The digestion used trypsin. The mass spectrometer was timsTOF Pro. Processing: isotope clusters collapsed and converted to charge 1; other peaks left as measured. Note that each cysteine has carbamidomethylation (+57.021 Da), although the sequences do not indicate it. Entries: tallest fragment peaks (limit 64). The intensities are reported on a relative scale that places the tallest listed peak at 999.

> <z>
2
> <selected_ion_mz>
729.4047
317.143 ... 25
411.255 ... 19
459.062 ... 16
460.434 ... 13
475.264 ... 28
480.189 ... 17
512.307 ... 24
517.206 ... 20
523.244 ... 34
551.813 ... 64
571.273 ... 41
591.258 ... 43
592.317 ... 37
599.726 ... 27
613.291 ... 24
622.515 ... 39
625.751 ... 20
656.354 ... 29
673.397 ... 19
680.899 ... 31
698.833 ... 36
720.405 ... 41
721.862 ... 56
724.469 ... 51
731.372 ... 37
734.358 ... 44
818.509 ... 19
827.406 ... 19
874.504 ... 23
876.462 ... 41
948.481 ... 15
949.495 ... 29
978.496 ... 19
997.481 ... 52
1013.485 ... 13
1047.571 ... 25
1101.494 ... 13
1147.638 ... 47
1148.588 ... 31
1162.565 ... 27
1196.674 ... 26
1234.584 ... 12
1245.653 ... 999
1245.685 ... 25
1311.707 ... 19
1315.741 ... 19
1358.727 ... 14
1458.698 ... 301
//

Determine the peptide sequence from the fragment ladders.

The 2+ precursor at m/z 729.4047 corresponds to a neutral mass of 1456.795 Da.

Reading from the C-terminal end, the y series starts at water plus a proton (19.018):
y? 734.358: +715.340 = a gap of unknown composition
y? 948.481: +214.123 = maybe L/I + T; order not shown
y? 1148.588: +200.107 = maybe L/I + S, or T + V; order not shown
y? 1245.653: +97.065 = P
y? 1358.727: +113.074 = L/I
Whole peptide (MH+) minus the last y ion: 99.08 = V

b series, N-terminal end first, starting from the mass of a proton (1.007):
b? 411.255: +410.248 = a gap of unknown composition
b? 724.469: +313.214 = a gap of unknown composition
b? 1196.674: +472.205 = a gap of unknown composition
b? 1311.707: +115.033 = D
Whole peptide (MH+, less water) minus the last b ion: 128.08 = K

From b 411.255, y 1148.588 and the neutral mass: 101.03 = T
From b 411.255, y 948.481 and the neutral mass: 99.07 = V

What the steps support is VLPTV{214.123}{472.205}DK; they leave the rest open. Read L as L or I.

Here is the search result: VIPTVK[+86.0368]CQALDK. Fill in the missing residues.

- K[+86.0368]: calculated 214.132, observed 214.123
- C[+57.0215]QAL: calculated 472.210, observed 472.205
The whole peptide comes to 1456.796 Da, against 1456.795 measured.

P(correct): 0.90
What each peak is: 1245.653 = y10, 724.469 = b6, 734.358 = y6, 720.405 = prec-H2O^2, 1148.588 = y9, 656.354 = b11^2, 1196.674 = b10, 512.307 = int(PTVK[+86.0368]), 411.255 = b4, 1311.707 = b11, 948.481 = y7, 1358.727 = y11